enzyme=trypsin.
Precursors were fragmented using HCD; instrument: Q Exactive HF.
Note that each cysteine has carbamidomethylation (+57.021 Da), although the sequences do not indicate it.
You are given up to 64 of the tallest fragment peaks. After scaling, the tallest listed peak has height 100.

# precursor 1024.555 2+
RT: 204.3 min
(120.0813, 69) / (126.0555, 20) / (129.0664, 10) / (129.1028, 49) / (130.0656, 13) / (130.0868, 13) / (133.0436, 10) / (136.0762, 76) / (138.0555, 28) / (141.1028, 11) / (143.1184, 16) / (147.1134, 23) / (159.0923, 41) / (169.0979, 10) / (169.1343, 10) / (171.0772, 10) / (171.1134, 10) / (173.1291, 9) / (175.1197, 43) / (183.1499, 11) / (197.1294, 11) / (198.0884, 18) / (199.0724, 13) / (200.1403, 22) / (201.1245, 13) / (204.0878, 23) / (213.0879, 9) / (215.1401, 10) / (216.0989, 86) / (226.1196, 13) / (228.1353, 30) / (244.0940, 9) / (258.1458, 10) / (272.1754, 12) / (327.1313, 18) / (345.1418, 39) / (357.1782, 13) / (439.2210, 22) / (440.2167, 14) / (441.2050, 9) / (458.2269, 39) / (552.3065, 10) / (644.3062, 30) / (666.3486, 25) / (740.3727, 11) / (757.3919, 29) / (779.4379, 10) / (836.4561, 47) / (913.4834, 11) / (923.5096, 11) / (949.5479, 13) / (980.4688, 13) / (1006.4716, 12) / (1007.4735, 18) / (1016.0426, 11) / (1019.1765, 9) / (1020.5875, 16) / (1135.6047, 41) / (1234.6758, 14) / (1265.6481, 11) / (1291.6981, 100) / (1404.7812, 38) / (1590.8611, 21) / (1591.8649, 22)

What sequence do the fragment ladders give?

The 2+ precursor at m/z 1024.555 corresponds to a neutral mass of 2047.095 Da.

Starting from water plus a proton (19.018), the y series reads from the C-terminus:
y1 147.1134: +128.0956 = K
y3 439.2210: +292.1076 = a gap consistent with E + Y
y4 552.3065: +113.0855 = L/I
y5 666.3486: +114.0421 = N
y6 779.4379: +113.0893 = L/I
y7 836.4561: +57.0182 = G
y8 949.5479: +113.0918 = L/I
y10 1135.6047: +186.0568 = a gap consistent with A + D, or E + G
y11 1234.6758: +99.0711 = V
y12 1291.6981: +57.0223 = G
y13 1404.7812: +113.0831 = L/I
y14 1590.8611: +186.0799 = W
Gap from the last y ion to MH+: 457.24 = unidentified residues

In the b series, reading runs from the N-terminus and begins at a proton (1.007):
b2 216.0989: +215.0916 = a gap consistent with N + T, or Q + S
b3 345.1418: +129.0429 = E
b4 458.2269: +113.0851 = L/I
b5 644.3062: +186.0793 = W
b6 757.3919: +113.0857 = L/I
b 913.4834: +156.0915 = a gap consistent with R, or G + V

Putting the steps together: [215.0916 Da]ELWLGV[186.0568 Da]LGLNL[292.1076 Da]K. This is not a full sequence. Leu and Ile weigh the same, so both are written L.

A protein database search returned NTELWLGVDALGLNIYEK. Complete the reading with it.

215.0916 = NT (calculated 215.091)
186.0568 = DA (calculated 186.064)
292.1076 = YE (calculated 292.106)
Peptide mass: 2047.063 Da (calculated).

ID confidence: secure
Marked peaks: 1291.6981 -> y12 | 216.0989 -> b2 | 136.0762 -> immonium Y | 129.1028 -> y1-H2O | 836.4561 -> y7 | 159.0923 -> immonium W | 1135.6047 -> y10 | 458.2269 -> b4 | 345.1418 -> b3 | 1404.7812 -> y13 | 228.1353 -> internal-LN | 644.3062 -> b5 | 757.3919 -> b6 | 666.3486 -> y5 | 147.1134 -> y1 | 1591.8649 -> b15-H2O | 439.2210 -> y3 | 200.1403 -> internal-LN-CO | 1590.8611 -> y14 | 198.0884 -> b2-H2O | 327.1313 -> b3-H2O | 143.1184 -> internal-LG-CO | 1234.6758 -> y11 | 440.2167 -> b4-H2O | 357.1782 -> internal-DALG | 199.0724 -> b2-NH3 | 130.0868 -> y1-NH3 | 949.5479 -> y8 | 913.4834 -> b8 | 740.3727 -> b6-NH3 | 258.1458 -> y2-H2O | 779.4379 -> y6 | 552.3065 -> y4 | 171.1134 -> internal-LG | 441.2050 -> b4-NH3